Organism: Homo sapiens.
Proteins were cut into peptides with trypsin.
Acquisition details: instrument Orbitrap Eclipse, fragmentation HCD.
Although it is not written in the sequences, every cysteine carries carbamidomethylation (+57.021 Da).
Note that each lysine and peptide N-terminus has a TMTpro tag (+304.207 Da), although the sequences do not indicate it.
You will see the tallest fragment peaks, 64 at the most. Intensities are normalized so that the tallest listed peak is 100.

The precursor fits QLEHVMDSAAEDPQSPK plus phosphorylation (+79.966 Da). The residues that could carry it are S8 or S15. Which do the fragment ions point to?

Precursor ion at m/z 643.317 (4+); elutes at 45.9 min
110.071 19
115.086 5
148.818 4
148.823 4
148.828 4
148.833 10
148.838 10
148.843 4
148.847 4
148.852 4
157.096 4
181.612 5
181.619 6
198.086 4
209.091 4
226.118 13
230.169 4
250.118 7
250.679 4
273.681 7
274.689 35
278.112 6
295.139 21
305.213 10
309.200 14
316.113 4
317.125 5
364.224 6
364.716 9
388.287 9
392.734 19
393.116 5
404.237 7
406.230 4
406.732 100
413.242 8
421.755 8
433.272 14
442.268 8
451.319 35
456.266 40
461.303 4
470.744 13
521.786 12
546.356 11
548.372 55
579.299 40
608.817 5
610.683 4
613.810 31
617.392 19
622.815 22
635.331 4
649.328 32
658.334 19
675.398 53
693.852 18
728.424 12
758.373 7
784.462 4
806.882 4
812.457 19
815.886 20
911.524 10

The position is S15, as in QLEHVMDSAAEDPQS[Phospho]PK. Supporting ion data: b8++ at 622.815, b10++ at 693.852 and b12++ at 815.886. Fit: S15, not S8.

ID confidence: very high, 99%
Assigned peaks: 406.732 (b4++); 548.372 (y2); 675.398 (b3); 579.299 (b7++); 456.266 (b5++); 274.689 (y2++); 451.319 (y1); 649.328 (b9-H2O++); 613.810 (b8-H2O++); 622.815 (b8++); 815.886 (b12++); 110.071 (imm(H)); 617.392 (y3-H3PO4); 658.334 (b9++); 812.457 (b4); 693.852 (b10++); 433.272 (b1); 309.200 (y3-H3PO4++); 470.744 (y5++); 226.118 (int. PQ); 521.786 (b6++); 546.356 (b2); 305.213 (cleaved tag); 911.524 (b5); 421.755 (y5-H3PO4++); 758.373 (b11++); 393.116 (int. PQS[Phospho]); 784.462 (a4); 316.113 (int. AED); 806.882 (b12-H2O++)